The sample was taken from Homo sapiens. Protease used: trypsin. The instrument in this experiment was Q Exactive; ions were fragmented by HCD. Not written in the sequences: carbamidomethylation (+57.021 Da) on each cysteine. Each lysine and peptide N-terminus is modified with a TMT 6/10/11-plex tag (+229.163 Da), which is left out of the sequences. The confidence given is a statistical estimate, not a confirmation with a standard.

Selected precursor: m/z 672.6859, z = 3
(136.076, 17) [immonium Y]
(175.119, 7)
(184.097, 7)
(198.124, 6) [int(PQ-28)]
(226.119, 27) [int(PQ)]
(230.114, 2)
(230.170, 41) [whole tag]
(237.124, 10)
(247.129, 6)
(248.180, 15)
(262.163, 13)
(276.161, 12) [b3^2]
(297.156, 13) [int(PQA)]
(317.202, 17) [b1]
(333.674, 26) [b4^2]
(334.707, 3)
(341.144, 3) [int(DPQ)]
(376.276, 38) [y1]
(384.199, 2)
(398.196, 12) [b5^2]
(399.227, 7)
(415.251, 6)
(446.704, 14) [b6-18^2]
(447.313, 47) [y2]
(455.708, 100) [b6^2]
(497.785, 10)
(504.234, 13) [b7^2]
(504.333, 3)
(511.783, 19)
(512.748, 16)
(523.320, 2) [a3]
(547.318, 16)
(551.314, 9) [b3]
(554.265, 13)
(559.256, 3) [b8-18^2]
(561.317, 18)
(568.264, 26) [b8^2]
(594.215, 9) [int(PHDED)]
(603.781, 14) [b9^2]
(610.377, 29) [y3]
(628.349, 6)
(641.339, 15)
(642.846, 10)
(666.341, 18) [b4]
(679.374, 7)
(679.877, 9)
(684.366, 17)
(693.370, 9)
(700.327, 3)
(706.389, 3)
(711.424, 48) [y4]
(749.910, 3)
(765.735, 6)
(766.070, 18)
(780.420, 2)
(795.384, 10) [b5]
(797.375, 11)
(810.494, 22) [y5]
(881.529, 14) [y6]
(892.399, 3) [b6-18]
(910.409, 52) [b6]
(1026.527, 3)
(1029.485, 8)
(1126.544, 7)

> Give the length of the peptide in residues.
Number of residues: 14.

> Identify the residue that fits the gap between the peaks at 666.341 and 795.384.
Gap of 129.043 observed, consistent with residue mass 129.043 for glutamate (E).

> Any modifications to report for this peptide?
No, there is none to report.

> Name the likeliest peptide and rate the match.
SPHDEDPQAVTYAK
P(correct): 99%
Other possibilities: -

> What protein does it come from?
Leukocyte immunoglobulin-like receptor subfamily B member 4 (LILRB4, Q8NHJ6), residues 349 to 362.

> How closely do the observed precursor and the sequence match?
Theoretical m/z = 672.6861, thus error = -0.3 ppm.

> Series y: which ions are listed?
y1, y2, y3, y4, y5 and y6.

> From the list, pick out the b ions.
b1, b3, b4, b5, b6, b7, b8 and b9.